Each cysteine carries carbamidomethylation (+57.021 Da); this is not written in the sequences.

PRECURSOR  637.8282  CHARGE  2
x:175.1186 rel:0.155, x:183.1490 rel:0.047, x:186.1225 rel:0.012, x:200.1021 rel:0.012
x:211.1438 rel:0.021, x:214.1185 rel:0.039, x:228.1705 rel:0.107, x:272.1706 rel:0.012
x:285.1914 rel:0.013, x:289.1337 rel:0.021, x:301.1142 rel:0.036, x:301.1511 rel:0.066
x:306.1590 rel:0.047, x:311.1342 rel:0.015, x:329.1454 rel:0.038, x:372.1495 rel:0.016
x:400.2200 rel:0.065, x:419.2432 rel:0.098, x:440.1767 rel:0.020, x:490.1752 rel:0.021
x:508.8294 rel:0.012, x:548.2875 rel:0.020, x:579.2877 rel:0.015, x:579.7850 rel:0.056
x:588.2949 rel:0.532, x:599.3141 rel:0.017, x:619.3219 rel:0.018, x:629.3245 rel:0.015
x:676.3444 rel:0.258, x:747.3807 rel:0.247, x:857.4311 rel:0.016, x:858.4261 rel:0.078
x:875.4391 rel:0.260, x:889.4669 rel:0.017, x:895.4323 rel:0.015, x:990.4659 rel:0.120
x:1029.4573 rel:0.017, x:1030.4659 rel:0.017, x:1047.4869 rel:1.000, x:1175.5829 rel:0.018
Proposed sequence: VKGDQAGAEIMR
P(correct): 0.99
Lower-ranked matches: n/a
PTMs: none
Monoisotopic mass: 1273.6449 Da
Share of listed intensity explained: 91%
Source protein: L-aspartate oxidase (SPO3244, Q5LNG1)
Protein positions: 126-137
Taxon: Ruegeria pomeroyi
Neutral mass: 1273.642 Da
Matched peaks: 175.1186 y(1)+ | 186.1225 internal KG | 200.1021 internal QA | 211.1438 b(2)-NH3+ | 228.1705 b(2)+ | 285.1914 b(3)+ | 289.1337 y(2)-NH3+ | 301.1142 internal GDQ | 301.1511 internal KGD | 306.1590 y(2)+ | 329.1454 internal AGAE | 372.1495 internal GDQA | 400.2200 b(4)+ | 419.2432 y(3)+ | 548.2875 y(4)+ | 579.2877 y(11)-H2O++ | 579.7850 y(11)-NH3++ | 588.2949 y(11)++ | 599.3141 b(6)+ | 619.3219 y(5)+ | 676.3444 y(6)+ | 747.3807 y(7)+ | 857.4311 y(8)-H2O+ | 875.4391 y(8)+ | 990.4659 y(9)+ | 1030.4659 y(10)-NH3+ | 1047.4869 y(10)+ | 1175.5829 y(11)+

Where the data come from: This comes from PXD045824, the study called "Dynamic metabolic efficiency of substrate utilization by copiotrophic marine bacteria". The study's record names Alteromonas macleodii and Ruegeria pomeroyi DSS-3. Sample conditions: strain: DSS-3; material: cells; medium: acetate. Proteolytic enzyme: trypsin. Data acquired on Orbitrap Fusion.